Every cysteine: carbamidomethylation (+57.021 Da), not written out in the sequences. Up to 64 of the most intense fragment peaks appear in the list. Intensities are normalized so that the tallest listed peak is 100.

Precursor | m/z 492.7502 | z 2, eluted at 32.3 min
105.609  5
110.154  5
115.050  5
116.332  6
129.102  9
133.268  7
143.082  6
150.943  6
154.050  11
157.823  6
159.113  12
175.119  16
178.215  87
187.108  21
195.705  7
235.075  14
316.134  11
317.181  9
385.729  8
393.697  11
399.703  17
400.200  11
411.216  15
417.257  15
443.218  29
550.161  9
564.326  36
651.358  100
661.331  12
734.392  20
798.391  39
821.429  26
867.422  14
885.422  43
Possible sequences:
1) VSM(+15.99)SFK(+114.04)R, secure
Calculated monoisotopic mass: 983.4859 Da
Matched intensity: 67%
Cleavages seen: 6 of 6
Protein match: Lysosomal-associated transmembrane protein 4A (LAPTM4A, Q15012)
Location: 2-8
Protein's organism: Homo sapiens
Neutral mass: 983.486 Da
Residues whose order the peaks leave open: none
Peak annotations:
105.609  5 <unknown>
110.154  5 <unknown>
115.050  5 <unknown>
116.332  6 <unknown>
129.102  9 <unknown>
133.268  7 <unknown>
143.082  6 <unknown>
150.943  6 <unknown>
154.050  11 <unknown>
157.823  6 <unknown>
159.113  12 <a(2)>
175.119  16 <y(1)>
178.215  87 <unknown>
187.108  21 <b(2)>
195.705  7 <unknown>
235.075  14 <int SM(+15.99)>
316.134  11 <b(3)-H2O>
317.181  9 <y(4)-H2O²⁺>
385.729  8 <unknown>
393.697  11 <unknown>
399.703  17 <y(5)²⁺>
400.200  11 <unknown>
411.216  15 <y(6)-CH4SO²⁺>
417.257  15 <y(2)>
443.218  29 <y(6)²⁺>
550.161  9 <unknown>
564.326  36 <y(3)>
651.358  100 <y(4)>
661.331  12 <unknown>
734.392  20 <y(5)-CH4SO>
798.391  39 <y(5)>
821.429  26 <y(6)-CH4SO>
867.422  14 <y(6)-H2O>
885.422  43 <y(6)>

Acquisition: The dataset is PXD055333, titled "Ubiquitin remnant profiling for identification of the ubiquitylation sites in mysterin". The sample was prepared from Homo sapiens. Sample conditions: strain: HEK293T; material: cells; extract: K-ε-GG ubiquitin remnant peptide enrichment. enzyme=trypsin. Spectra were acquired by HCD fragmentation; the instrument was Orbitrap Fusion Lumos.